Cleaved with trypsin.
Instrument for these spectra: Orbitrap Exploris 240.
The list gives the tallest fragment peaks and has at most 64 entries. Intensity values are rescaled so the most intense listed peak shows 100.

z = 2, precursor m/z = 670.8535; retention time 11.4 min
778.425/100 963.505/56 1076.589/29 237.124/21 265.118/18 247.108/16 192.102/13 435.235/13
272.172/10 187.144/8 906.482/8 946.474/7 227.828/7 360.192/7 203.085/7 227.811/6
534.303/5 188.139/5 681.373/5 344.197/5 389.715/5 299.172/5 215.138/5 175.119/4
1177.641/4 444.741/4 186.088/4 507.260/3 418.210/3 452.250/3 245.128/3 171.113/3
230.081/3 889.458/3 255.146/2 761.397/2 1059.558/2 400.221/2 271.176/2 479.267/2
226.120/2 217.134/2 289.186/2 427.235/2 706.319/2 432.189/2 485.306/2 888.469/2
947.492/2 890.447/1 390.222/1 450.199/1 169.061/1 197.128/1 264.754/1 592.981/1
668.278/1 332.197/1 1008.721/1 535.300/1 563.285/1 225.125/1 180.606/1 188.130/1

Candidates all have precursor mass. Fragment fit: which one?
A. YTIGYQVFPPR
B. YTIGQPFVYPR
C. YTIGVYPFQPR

B, YTIGQPFVYPR. In terms of matched b and y ions, the counts are 7 for A, 12 for B and 7 for C.

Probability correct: 0.99
Peak identities:
171.113: internal IG
175.119: y1
186.088: internal GQ
187.144: internal TI-28
197.128: internal TI-18
215.138: internal TI
217.134: internal PF-28
226.120: internal QP
237.124: a2
245.128: internal PF
247.108: b2-18
255.146: y2-17
265.118: b2
272.172: y2
299.172: internal IGQ
344.197: internal PFV
360.192: b3-18
389.715: y6^2
400.221: internal TIGQ
418.210: y3-17
435.235: y3
507.260: internal PFVY
534.303: y4
563.285: b5
681.373: y5
761.397: y6-17
778.425: y6
888.469: b8-18
946.474: y8-17
963.505: y8
1059.558: y9-17
1076.589: y9
1177.641: y10